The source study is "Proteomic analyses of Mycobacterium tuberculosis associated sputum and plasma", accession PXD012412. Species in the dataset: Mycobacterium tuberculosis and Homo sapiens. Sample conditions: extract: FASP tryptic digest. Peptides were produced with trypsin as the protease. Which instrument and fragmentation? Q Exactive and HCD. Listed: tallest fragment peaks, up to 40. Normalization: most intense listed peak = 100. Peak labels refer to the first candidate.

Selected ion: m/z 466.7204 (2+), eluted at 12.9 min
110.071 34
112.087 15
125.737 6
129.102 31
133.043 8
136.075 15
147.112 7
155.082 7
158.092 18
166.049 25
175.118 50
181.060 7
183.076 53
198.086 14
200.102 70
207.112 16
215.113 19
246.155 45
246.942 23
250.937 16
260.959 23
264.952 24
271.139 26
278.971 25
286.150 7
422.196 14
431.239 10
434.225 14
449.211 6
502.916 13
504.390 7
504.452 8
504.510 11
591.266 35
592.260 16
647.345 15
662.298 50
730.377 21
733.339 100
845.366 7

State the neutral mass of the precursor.
The calculation (m/z − 1.00728) × 2 returns 931.426 Da.

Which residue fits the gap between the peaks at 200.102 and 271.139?
The spacing of 71.037 matches alanine (A), whose residue mass is 71.037.

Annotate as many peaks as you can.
{"175.118": "y1+", "246.155": "y2+", "431.239": "y4+", "591.266": "y5+", "662.298": "y6+", "733.339": "y7+", "200.102": "b2+", "271.139": "b3+", "158.092": "y1-NH3+", "183.076": "b2-NH3+", "112.087": "immonium R-NH3", "133.043": "immonium C(cam)"}

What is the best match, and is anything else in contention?
AQAAC[+57.0215]ANAR
How sure: high

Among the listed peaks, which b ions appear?
b2 and b3.

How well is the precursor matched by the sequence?
Compared with the calculated m/z (466.7220), the error amounts to -3.4 ppm.